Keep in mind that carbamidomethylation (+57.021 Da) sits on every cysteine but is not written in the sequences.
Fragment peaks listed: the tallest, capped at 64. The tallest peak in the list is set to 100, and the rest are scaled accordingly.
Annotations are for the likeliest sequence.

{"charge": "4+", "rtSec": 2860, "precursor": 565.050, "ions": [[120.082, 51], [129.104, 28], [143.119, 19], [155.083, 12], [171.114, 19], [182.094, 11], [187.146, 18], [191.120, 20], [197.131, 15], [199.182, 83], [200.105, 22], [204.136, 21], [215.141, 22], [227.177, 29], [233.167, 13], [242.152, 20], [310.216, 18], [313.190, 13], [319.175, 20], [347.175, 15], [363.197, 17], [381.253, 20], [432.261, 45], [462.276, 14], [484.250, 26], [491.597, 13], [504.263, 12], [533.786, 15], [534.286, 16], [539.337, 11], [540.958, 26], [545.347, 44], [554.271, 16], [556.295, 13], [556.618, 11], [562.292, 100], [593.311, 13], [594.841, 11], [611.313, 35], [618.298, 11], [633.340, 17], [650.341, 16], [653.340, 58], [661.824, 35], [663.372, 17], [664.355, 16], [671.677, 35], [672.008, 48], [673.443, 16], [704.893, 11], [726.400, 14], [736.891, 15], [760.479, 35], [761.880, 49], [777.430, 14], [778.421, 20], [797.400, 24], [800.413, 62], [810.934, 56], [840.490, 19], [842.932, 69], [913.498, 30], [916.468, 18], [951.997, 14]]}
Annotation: 319.175 = y3; 432.261 = y4; 545.347 = y5; 673.443 = y6; 760.479 = y7; 594.841 = y11²⁺; 663.372 = y12²⁺; 736.891 = y13²⁺; 491.597 = y13³⁺; 842.932 = y15²⁺; 562.292 = y15³⁺; 916.468 = y16²⁺; 611.313 = y16³⁺; 951.997 = y17²⁺; 227.177 = b2; 704.893 = y13-CH4SO²⁺; 810.934 = y15-CH4SO²⁺; 199.182 = a2; 313.190 = int(LQA); 347.175 = int(QAF); 120.082 = immonium F
Interpretation: ILQAFPDM(+15.99)HNSNISKILGSR
Certainty: high, 90%
Modified residues: oxidation on M8
Calculated monoisotopic mass: 2256.1685 Da
Explained intensity: 43%
Bond coverage: 12 of 19
Precursor neutral mass: 2256.171 Da
Order not shown by the fragments: P6-D7, N10-I13, G18-R20

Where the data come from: The specimen is from Homo sapiens. Protease: trypsin. Fragment ions were generated by HCD.